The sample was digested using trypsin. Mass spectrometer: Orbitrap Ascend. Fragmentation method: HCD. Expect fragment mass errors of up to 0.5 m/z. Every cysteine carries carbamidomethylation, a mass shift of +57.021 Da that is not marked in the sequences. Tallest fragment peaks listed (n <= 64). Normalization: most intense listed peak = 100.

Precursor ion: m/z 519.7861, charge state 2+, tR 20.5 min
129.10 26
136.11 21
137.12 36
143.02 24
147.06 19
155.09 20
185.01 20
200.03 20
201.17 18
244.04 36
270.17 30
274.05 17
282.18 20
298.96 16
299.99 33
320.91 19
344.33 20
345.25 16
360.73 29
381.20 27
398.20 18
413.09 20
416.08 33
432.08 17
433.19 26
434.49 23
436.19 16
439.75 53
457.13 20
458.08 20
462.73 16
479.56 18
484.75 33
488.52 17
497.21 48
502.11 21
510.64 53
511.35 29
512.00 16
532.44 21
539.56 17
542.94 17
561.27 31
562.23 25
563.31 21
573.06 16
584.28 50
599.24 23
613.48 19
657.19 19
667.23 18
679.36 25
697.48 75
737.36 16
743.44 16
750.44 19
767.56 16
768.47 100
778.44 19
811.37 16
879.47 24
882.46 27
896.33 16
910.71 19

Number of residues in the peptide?
10 residues in total.

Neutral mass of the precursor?
1037.558 Da; that is (m/z − 1.00728) times 2.

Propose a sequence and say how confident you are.
AAQALSVQDK[+8.0142] (confidence 0.99)

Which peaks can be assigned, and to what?
| m/z | ion |
|---|---|
| 155.09 | y(1) |
| 270.17 | y(2) |
| 398.20 | y(3) |
| 497.21 | y(4) |
| 584.28 | y(5) |
| 697.48 | y(6) |
| 768.47 | y(7) |
| 484.75 | y(9)(2+) |
| 143.02 | b(2) |
| 137.12 | y(1)-18 |
| 381.20 | y(3)-17 |
| 679.36 | y(6)-18 |
| 750.44 | y(7)-18 |
| 879.47 | y(8)-17 |
| 510.64 | parent-18(2+) |

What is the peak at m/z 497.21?
m/z 497.21 represents y(4), namely the last 4 residues (VQDK), charge 1+.

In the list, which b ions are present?
b2.